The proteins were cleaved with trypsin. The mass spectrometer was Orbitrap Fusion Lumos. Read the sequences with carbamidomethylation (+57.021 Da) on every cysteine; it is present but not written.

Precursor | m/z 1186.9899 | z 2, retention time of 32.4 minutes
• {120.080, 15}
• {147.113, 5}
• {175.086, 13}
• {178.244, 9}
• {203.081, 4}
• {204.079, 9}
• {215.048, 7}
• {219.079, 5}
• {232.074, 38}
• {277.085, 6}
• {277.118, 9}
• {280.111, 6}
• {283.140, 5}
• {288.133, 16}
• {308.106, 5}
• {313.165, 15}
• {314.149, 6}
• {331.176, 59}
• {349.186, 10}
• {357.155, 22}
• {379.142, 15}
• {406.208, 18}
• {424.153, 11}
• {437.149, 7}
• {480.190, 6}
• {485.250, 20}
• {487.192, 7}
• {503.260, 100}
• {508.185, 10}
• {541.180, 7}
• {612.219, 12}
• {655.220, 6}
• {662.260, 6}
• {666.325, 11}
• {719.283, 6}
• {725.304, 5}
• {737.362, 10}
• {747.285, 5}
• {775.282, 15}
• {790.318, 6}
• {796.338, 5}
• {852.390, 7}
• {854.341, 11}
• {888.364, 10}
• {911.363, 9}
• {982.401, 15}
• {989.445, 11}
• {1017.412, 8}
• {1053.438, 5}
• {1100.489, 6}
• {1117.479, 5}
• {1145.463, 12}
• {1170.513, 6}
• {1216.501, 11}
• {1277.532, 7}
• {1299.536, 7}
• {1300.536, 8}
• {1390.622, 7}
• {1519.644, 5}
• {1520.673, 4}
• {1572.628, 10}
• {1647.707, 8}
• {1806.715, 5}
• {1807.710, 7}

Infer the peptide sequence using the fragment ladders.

Since the precursor at m/z 1186.9899 has charge 2+, its neutral mass is 2371.965 Da.

For the y series, read from the C-terminus and start from water plus a proton (19.018):
y1 147.113: +128.095 = K
y(n) 349.186: +202.073 = a mass that would fit A + M, or D + S
y(n) 406.208: +57.022 = G
y(n) 503.260: +97.052 = P
y(n) 666.325: +163.065 = Y
y(n) 737.362: +71.037 = A
y(n) 852.390: +115.028 = D
y(n) 989.445: +137.055 = H
y(n) 1277.532: +288.087 = a mass that would fit C(+57.02) + Q
y(n) 1390.622: +113.090 = L/I
y(n) 1647.707: +257.085 = a mass that would fit C(+57.02) + P, or E + Q
The whole peptide (MH+) lies 725.27 above the last y ion, matching a gap (residues unknown)

The b series goes from the N-terminus, and its starting value is a proton (1.007):
b2 232.074: +231.067 = a mass that would fit A + C(+57.02)
b3 379.142: +147.068 = F
b4 508.185: +129.043 = E
b5 655.220: +147.035 = M(+15.99)

b 655.220 plus y 1647.707 differs from the neutral mass plus two protons by 71.05 = A

The steps fix (231.067 Da)FEM(ox)A(257.085 Da)L(288.087 Da)HDAYPG(202.073 Da)K, where a mass stands for residues that they leave open. Each L may be isoleucine.

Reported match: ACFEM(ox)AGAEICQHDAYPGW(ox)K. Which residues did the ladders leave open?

231.067 Da is AC(cam), whose residues add up to 231.068.
257.085 Da is GAE, whose residues add up to 257.101.
288.087 Da is C(cam)Q, whose residues add up to 288.089.
202.073 Da is W(ox), whose residues add up to 202.074.
Total: 2371.966 Da calculated, 2371.965 Da from the precursor.

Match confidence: 90%
Assigned peaks: F immonium at 120.080; y1 at 147.113; a2 at 204.079; internal M(ox)A at 219.079; b2 at 232.074; internal EM(ox) at 277.085; internal FE at 277.118; internal CF-CO at 280.111; internal CF at 308.106; y2-H2O at 331.176; y2 at 349.186; internal PGW(ox) at 357.155; b3 at 379.142; y3 at 406.208; internal FEM(ox) at 424.153; internal CFE at 437.149; a4 at 480.190; y4-H2O at 485.250; internal HDAY at 487.192; y4 at 503.260; b4 at 508.185; internal CQHD at 541.180; b5 at 655.220; b6-CH4SO at 662.260; y5 at 666.325; b7-CH4SO at 719.283; y6 at 737.362; b8-CH4SO at 790.318; y7 at 852.390; y8 at 989.445; y10 at 1277.532; y11 at 1390.622; b14-CH4SO at 1572.628; y14 at 1647.707; b16-CH4SO at 1806.715; b16-CH4SO 13C at 1807.710